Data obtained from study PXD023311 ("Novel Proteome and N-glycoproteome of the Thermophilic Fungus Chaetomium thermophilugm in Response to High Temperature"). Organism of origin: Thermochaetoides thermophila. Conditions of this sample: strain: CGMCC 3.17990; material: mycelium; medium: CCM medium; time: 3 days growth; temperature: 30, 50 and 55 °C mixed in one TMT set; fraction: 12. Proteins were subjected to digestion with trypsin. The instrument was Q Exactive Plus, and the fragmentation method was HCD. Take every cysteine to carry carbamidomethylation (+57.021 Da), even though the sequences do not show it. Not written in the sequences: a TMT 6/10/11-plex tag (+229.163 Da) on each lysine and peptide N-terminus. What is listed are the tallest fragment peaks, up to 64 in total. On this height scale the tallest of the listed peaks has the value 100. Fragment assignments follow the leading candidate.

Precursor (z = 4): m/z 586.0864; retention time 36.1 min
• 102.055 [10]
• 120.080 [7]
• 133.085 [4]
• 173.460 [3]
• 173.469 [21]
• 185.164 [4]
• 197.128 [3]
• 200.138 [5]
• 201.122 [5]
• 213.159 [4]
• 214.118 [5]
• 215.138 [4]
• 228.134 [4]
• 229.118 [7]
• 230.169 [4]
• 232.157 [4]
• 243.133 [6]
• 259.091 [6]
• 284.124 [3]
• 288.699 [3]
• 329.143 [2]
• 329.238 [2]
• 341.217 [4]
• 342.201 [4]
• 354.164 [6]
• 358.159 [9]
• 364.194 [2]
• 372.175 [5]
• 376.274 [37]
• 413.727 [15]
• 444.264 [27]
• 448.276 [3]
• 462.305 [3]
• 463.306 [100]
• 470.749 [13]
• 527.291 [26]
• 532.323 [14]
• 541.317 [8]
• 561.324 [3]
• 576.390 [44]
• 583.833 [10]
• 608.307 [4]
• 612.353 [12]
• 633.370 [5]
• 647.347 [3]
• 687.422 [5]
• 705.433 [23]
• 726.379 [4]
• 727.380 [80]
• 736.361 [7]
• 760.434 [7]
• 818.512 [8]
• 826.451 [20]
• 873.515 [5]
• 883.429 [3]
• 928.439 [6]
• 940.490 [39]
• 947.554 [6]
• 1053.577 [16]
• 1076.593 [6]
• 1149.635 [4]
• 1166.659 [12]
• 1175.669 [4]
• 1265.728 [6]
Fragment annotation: 463.31 = y2, 727.38 = b5, 576.39 = y3, 940.49 = b7, 376.27 = y1, 444.26 = b2, 705.43 = y4, 826.45 = b6, 1053.58 = b8, 612.35 = b4, 1166.66 = b9, 102.06 = imm(E), 358.16 = internal VEE, 541.32 = b3, 818.51 = y5, 229.12 = internal VE, 1076.59 = y7, 259.09 = internal EE, 243.13 = internal EL, 947.55 = y6, 354.16 = internal EEL-H2O, 1265.73 = b10, 372.18 = internal EEL, 214.12 = internal VN, 200.14 = internal NL-CO, 687.42 = y4-H2O, 201.12 = internal LS, 230.17 = whole tag, 213.16 = internal LV, 1149.64 = b9-NH3, 228.13 = internal NL, 215.14 = internal EL-CO, 341.22 = internal NLL, 232.16 = y2++, 342.20 = internal LVE, 1175.67 = y8, 185.16 = internal LV-CO, 288.70 = y3++, 284.12 = internal DPA, 329.14 = internal DVN, 329.24 = b1
Matches:
  VDPADVNLLVEELELSK: 0.99
Formula: C99[13C]8H179N21[15N]2O34; Monoisotopic mass: 2340.3194 Da; Intensity explained: 77%; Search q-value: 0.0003; Taxon: Chaetomium thermophilum; Neutral mass: 2340.316 Da; Order not shown by the fragments: none